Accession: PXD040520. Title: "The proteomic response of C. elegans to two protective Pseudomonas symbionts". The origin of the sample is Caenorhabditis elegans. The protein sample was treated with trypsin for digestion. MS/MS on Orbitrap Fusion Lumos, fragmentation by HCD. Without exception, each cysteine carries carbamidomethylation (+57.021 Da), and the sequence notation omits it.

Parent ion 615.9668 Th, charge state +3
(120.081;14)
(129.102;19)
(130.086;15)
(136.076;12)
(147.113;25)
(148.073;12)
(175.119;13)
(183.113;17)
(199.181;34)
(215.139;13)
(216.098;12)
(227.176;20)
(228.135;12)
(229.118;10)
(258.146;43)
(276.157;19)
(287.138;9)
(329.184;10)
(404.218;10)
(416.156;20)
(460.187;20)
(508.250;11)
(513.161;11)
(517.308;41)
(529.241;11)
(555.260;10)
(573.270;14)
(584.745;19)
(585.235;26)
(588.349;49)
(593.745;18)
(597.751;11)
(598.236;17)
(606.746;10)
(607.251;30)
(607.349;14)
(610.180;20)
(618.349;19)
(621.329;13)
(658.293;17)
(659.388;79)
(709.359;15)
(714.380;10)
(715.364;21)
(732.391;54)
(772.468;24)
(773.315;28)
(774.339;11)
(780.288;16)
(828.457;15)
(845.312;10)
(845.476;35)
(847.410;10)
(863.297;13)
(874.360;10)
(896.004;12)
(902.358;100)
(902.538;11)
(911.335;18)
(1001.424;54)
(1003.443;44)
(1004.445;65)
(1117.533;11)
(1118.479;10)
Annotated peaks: 147.113 (y1), 276.157 (y2), 404.218 (y3), 618.349 (y5), 732.391 (y6), 845.476 (y7), 416.156 (b3), 529.241 (b4), 658.293 (b5), 773.315 (b6), 902.358 (b7), 1001.424 (b8), 129.102 (y1-H2O), 130.086 (y1-NH3), 258.146 (y2-H2O), 714.380 (y6-H2O), 715.364 (y6-NH3), 828.457 (y7-NH3), 874.360 (a7), 329.184 (LNT internal), 136.076 (Y immonium)
Ranked matches:
- DYHLEDEVLNTIQEK [0.99]
PTMs: none
Molecular formula: C80H124N20O30
Calculated mass: 1844.8792 Da
Intensity explained: 39%
Bond coverage: 11 of 14
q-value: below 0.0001
Species: Caenorhabditis elegans
Order not shown by the fragments: D1-H3, T11-I12